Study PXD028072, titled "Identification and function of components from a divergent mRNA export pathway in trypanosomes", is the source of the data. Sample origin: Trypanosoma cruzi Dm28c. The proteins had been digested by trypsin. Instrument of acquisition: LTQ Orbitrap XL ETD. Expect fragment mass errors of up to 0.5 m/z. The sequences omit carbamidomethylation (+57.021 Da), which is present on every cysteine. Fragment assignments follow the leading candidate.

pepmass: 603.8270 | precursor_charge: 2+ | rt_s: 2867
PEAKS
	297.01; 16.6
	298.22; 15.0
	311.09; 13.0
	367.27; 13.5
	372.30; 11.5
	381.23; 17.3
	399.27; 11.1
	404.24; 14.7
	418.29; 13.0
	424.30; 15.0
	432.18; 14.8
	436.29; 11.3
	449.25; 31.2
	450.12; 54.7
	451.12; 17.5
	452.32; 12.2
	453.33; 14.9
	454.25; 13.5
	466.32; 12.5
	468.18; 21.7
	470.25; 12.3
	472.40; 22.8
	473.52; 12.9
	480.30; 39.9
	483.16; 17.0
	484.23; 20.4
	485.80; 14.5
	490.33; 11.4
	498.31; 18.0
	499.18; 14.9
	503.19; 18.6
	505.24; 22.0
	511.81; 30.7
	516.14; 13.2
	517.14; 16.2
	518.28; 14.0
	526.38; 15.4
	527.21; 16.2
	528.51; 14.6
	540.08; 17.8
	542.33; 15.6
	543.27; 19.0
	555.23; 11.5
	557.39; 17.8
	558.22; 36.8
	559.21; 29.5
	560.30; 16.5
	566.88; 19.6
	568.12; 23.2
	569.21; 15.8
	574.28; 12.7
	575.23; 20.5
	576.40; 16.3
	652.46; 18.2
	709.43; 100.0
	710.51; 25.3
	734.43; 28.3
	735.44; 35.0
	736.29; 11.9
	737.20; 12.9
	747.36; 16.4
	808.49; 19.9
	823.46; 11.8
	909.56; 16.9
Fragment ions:
ion	m/z
b4	399.27
y3	404.24
b5-H2O	480.30
b5	498.31
y4	505.24
y9^2	511.81
y5	652.46
y6	709.43
y6 M+1	710.51
y7	808.49
y8	909.56
Candidates, best first: {"AIITVGFTDNR": 0.99}
Precursor mass error: -0.8 ppm
Bond coverage: 7 of 10
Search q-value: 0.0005
Species: Trypanosoma cruzi
Precursor neutral mass: 1205.639 Da
Order not shown by the fragments: A1-I2, D9-R11